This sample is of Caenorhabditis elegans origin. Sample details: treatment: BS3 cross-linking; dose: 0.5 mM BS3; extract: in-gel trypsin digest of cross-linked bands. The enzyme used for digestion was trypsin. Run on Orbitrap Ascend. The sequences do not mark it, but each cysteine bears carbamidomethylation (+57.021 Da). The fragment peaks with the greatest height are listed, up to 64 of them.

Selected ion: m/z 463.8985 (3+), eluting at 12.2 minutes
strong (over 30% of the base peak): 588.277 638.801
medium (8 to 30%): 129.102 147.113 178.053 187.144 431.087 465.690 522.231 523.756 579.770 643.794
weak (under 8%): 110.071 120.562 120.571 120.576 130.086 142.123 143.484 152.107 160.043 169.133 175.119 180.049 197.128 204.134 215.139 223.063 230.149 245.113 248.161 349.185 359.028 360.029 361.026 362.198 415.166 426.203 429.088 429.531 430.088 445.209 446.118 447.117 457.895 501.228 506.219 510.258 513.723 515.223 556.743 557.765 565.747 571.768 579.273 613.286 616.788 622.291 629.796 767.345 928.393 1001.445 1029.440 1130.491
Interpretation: LTENRHEM(+31.99)VTK
Confidence: good
Could also be: none close
Modified residues: dioxidation on M8
Elemental formula: C56H96N18O21S
Monoisotopic mass: 1388.6718 Da
Precursor error: +1.3 ppm
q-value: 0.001
From protein: Condensin complex subunit capg-1 (capg-1, G5EFJ4)
Position in protein: 910-920
Species: Caenorhabditis elegans
Peaks accounted for:
110.071	imm. H
129.102	y1-H2O
130.086	y1-NH3
147.113	y1
187.144	a2
197.128	b2-H2O
215.139	b2
230.149	y2-H2O
248.161	y2
426.203	y10+++
457.895	p-H2O+++
510.258	y4
513.723	b8-NH3++
522.231	b8++
523.756	y8++
571.768	b9++
579.273	y9-H2O++
579.770	y9-NH3++
588.277	y9++
613.286	b10-H2O++
622.291	b10++
629.796	y10-H2O++
638.801	y10++